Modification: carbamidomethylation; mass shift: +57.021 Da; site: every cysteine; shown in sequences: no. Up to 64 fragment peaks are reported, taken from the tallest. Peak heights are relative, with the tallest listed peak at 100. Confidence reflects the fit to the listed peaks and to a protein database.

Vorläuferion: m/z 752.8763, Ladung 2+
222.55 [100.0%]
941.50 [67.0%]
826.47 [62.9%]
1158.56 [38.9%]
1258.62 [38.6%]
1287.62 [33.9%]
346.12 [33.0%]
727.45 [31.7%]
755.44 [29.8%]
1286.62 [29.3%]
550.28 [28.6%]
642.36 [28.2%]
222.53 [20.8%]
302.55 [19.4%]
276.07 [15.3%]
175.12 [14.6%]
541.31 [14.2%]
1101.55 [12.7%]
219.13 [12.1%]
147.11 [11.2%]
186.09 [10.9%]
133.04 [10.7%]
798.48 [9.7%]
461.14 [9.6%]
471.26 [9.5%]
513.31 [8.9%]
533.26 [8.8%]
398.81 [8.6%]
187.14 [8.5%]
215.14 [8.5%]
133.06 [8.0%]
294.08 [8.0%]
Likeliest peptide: TSRPVTIADCGQLS
How sure: firm, 99%
PTMs: only the fixed ones; Monoisotopic mass: 1503.7351 Da; Precursor mass error: +1.9 ppm; Bonds covered: 7 of 13; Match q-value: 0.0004; Protein's organism: Cajanus cajan; Neutral mass: 1503.738 Da; Stretches of unproven order: T1-V5, C10-G11, L13-S14
Ion assignments:
| m/z | ion |
|---|---|
| 941.50 | b9 |
| 826.47 | b8 |
| 1158.56 | b11 |
| 1258.62 | a12 |
| 1287.62 | b12 isotope |
| 346.12 | internal CGQ |
| 727.45 | a7 |
| 755.44 | b7 |
| 1286.62 | b12 |
| 642.36 | b6 |
| 276.07 | internal DC |
| 541.31 | b5 |
| 219.13 | y2 |
| 186.09 | internal GQ |
| 133.04 | immonium C(cam) |
| 798.48 | a8 |
| 461.14 | internal DCGQ |
| 471.26 | b9++ |
| 513.31 | a5 |
| 187.14 | internal TI-CO |
| 215.14 | internal TI |

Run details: The sample was prepared from Cajanus cajan. Digestion of the proteins employed trypsin. Acquired on Q Exactive HF.